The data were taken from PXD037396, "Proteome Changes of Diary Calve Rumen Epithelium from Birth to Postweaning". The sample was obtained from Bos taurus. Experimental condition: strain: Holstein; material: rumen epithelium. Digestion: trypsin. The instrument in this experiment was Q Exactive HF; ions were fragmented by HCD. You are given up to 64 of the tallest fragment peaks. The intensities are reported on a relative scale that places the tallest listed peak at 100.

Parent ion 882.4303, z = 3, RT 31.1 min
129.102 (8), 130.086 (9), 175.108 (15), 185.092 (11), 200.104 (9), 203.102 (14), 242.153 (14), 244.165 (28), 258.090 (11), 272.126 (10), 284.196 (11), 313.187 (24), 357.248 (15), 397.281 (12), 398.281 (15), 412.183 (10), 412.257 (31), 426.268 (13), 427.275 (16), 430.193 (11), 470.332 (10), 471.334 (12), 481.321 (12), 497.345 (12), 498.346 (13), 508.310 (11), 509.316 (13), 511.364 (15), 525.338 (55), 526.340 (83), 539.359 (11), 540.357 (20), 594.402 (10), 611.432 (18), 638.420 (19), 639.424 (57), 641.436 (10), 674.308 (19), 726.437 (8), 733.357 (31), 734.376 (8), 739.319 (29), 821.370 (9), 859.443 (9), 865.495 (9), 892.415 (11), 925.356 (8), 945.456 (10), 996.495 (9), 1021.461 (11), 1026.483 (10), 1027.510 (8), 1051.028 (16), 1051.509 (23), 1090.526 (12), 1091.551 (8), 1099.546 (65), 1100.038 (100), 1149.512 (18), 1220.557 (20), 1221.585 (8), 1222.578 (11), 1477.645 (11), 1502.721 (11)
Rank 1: TTSGTPPDSSLVTYELHSRPEQDK
Reliability: 90%
Elemental formula: C112H177N31O43 | Calculated mass: 2644.2617 Da | Bond coverage: 6 of 23 | From protein: Dynactin subunit 2 (DCTN2, Q3ZCF0) | Protein positions: 196-219
Interpreted peaks: 129.102 = y1-H2O, 130.086 = y1-NH3, 175.108 = a2, 185.092 = b2-H2O, 203.102 = b2, 272.126 = b3-H2O, 430.193 = b5-H2O, 739.319 = b8-H2O, 859.443 = y7, 996.495 = y8, 1026.483 = b11-H2O, 1051.028 = y18++, 1090.526 = y19-H2O++, 1091.551 = y9-H2O, 1099.546 = y19++, 1221.585 = y10-NH3, 1222.578 = y10-NH3 isotope, 1502.721 = y12